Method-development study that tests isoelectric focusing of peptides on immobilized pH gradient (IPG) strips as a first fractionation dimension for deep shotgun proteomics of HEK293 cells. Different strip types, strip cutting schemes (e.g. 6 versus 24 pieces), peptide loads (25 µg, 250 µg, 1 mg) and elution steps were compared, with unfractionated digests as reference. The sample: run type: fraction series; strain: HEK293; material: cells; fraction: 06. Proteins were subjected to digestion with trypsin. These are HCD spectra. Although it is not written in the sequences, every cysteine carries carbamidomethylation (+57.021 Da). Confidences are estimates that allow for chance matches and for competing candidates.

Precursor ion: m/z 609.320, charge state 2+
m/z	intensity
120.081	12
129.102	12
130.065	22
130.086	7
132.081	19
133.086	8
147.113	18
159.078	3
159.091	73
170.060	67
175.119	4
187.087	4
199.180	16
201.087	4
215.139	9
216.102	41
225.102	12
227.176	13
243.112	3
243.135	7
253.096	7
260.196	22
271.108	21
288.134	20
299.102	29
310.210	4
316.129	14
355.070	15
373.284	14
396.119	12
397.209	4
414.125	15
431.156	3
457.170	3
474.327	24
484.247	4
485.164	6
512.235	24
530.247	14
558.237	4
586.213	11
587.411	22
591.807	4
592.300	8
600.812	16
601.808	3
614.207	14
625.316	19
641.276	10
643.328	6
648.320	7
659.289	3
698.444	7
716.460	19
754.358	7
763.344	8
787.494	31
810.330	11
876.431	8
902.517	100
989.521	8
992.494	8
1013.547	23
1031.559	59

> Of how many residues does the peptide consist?
The peptide has 10 residues.

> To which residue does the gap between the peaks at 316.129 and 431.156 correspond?
Difference 115.027, in line with aspartate (D) (residue mass 115.027).

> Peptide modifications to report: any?
Yes, deamidation on Q5.

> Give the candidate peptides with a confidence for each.
WEDAQ[+0.9840]ITLLK (confidence 0.90)

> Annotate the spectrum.
ion	m/z
y1-H2O	129.102
y1-NH3	130.086
y1	147.113
imm. W	159.091
internal-LL-CO	199.180
internal-AQ[+0.9840]	201.087
internal-IT	215.139
internal-LL	227.176
internal-Q[+0.9840]I	243.135
y2	260.196
a2	288.134
b2	316.129
y3	373.284
b3	431.156
y4	474.327
y5	587.411
p-NH3 2+	600.812
b5-NH3	614.207
y6-H2O	698.444
y6	716.460
y7	787.494
y8	902.517
y9-H2O	1013.547
y9	1031.559

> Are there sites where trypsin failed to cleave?
None present.

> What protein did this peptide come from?
Sorting nexin-2 (SNX2, O60749), residues 417 to 426.

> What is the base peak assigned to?
m/z 902.517 represents y8, namely the last 8 residues (DAQITLLK), charge 1+.

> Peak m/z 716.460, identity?
The peak at m/z 716.460 comes from y6, that is, the last 6 residues (QITLLK), charge 1+.